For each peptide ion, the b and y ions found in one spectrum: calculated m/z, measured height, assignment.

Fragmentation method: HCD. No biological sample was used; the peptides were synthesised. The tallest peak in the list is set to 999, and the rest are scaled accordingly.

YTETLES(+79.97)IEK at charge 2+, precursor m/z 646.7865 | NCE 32
147.113 759 y1
265.118 999 b2
276.155 350 y2
389.239 190 y3
394.161 80 b3
495.209 150 b4
556.238 440 y4
685.280 100 y5
798.365 440 y6
899.412 969 y7
1028.455 460 y8
1129.502 470 y9

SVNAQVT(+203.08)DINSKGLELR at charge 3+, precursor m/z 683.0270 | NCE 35
175.119 320 y1
187.108 799 b2
288.203 769 y2
301.151 999 b3
372.188 729 b4
417.246 190 y3
458.764 100 y8 2+
500.246 220 b5
515.306 190 y9 2+
530.330 90 y4
572.820 70 y10 2+
587.351 729 y5
599.315 100 b6
715.446 270 y6
802.478 370 y7
916.521 909 y8
1029.605 819 y9
1144.632 689 y10

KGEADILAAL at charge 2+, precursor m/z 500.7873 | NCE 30
132.102 549 y1
203.139 529 y2
274.176 50 y3
364.203 200 b7 2+
386.203 30 b4
399.721 200 b8 2+
435.240 20 b9 2+
500.344 20 y5
501.230 90 b5
614.314 400 b6
727.398 619 b7
798.436 999 b8
869.473 529 b9

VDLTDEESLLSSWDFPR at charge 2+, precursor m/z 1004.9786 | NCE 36
175.119 230 y1
215.103 260 b2
272.172 450 y2
328.187 120 b3
419.240 999 y3
429.234 90 b4
534.267 130 y4
544.261 40 b5
673.304 40 b6
720.346 130 y5
807.378 250 y6
889.379 20 b8
894.410 649 y7
1007.495 480 y8
1120.579 190 y9
1207.611 380 y10
1336.653 210 y11
1465.696 110 y12
1580.723 120 y13
1681.770 50 y14